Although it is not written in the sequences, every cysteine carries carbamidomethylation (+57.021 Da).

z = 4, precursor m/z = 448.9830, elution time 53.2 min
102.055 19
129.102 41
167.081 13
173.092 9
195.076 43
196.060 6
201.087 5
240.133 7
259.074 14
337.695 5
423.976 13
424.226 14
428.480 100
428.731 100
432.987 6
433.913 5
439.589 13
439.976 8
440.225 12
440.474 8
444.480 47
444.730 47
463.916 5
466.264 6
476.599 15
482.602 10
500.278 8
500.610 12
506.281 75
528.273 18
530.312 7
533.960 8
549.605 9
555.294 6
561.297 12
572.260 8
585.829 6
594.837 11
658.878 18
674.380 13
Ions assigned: 561.30 -> y4; 674.38 -> y5 +I; 337.70 -> y5++; 466.26 -> y7++ +EK; 530.31 -> y8++ +K; 594.84 -> y9++ +E; 658.88 -> y10++ +K; 439.59 -> y10+++; 482.60 -> y11+++ +E; 506.28 -> y12+++ +A; 555.29 -> y13+++ +M(+15.99); 549.61 -> b13+++; 129.10 -> y1-H2O; 585.83 -> y9-H2O++; 259.07 -> b2-H2O; 102.06 -> a1; 444.48 -> parent-H2O++++; 444.73 -> parent-NH3++++; 173.09 -> int AE-CO; 201.09 -> int AE; 528.27 -> int IERE
Suggested sequence: EM(+15.99)AEKEKEKIEREK (confidence 99%)
Modified residues: oxidation on M2 | Chemical formula: C74H129N21O28S | Precursor error: -0.4 ppm | Cleavages seen: 10 of 13 | Protein match: Moesin (MSN, P26038) | Species: Homo sapiens | Residues whose order the peaks leave open: E8-K9, E11-E13

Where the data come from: Sample organism: Homo sapiens. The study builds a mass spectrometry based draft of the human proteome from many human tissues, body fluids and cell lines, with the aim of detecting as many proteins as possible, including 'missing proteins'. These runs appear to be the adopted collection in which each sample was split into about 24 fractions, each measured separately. Protease: trypsin. Frag. method: HCD.